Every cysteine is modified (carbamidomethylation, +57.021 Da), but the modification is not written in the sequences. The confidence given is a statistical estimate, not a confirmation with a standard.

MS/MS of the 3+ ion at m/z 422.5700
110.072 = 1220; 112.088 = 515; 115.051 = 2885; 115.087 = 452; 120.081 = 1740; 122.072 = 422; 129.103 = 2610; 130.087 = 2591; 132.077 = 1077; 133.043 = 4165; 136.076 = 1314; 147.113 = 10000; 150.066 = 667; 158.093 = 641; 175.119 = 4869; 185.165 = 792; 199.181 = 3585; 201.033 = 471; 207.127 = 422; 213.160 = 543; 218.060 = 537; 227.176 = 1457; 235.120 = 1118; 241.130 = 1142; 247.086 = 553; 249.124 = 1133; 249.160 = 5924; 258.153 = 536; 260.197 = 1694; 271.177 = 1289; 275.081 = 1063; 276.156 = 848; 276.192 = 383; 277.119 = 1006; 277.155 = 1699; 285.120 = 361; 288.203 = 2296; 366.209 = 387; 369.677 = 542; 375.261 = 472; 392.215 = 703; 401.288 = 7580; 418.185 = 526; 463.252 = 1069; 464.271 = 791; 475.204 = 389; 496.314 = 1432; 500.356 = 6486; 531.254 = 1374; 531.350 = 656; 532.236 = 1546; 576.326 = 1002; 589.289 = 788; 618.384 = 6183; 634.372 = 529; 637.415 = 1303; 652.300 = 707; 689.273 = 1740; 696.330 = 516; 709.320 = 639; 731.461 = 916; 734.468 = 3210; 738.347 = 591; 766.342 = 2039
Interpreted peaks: 401.288 is y3, 500.356 is y4, 175.119 is y1, 133.043 is Imm-C(cam), 734.468 is y6, 115.051 is b2, 288.203 is y2, 766.342 is b7, 532.236 is b5, 496.314 is y8^2, 637.415 is y5, 271.177 is y2-17, 110.072 is Imm-H, 275.081 is b3, 576.326 is y9^2, 158.093 is y1-17, 738.347 is a7, 247.086 is a3, 418.185 is internal CTR, 112.088 is Imm-R-17
Match: GGCTRPHVILR - 0.99
Modifications: only the fixed ones | Intensity explained: 42% | From protein: tRNA (34-2'-O)-methyltransferase regulator WDR6 (WDR6, Q9NNW5) | Position in protein: 686-696 | Neutral mass: 1264.688 Da

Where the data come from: Sample species: Homo sapiens. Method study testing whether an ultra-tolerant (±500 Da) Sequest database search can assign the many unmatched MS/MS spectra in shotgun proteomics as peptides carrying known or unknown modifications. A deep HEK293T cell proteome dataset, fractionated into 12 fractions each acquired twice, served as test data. Sample details: strain: HEK293T; material: cells; method: Q Exactive, data-dependent MS/MS. Peptide fragmentation: HCD.